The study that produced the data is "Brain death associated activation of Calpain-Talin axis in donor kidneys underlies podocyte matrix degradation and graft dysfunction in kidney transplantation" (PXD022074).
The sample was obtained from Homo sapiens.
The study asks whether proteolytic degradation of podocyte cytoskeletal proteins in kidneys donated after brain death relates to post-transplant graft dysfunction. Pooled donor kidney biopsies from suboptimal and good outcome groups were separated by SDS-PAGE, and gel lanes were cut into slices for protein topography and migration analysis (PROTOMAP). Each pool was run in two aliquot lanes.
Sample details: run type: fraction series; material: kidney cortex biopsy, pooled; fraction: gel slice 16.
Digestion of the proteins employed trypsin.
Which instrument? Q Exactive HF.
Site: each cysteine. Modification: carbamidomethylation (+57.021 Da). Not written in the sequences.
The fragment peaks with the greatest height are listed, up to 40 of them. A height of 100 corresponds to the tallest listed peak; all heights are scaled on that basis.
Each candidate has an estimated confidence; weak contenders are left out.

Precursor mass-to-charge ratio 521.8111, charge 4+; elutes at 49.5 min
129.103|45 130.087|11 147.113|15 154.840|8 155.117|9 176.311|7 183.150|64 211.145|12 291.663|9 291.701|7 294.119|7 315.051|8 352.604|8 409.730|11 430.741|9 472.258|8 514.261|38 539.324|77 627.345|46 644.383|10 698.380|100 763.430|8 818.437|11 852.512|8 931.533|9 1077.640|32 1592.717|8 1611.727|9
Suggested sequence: [+42.0106]-LRSDIAVPIPKDHQVLIK (prob. 35%); or other (prob. 65%)
Interpreted peaks:
* 129.103 = y1-H2O
* 130.087 = y1-NH3
* 147.113 = y1
* 183.150 = internal-PI-CO
* 211.145 = internal-PI
* 514.261 = b4
* 539.324 = y9^2+
* 627.345 = b5
* 698.380 = b6
* 1077.640 = y9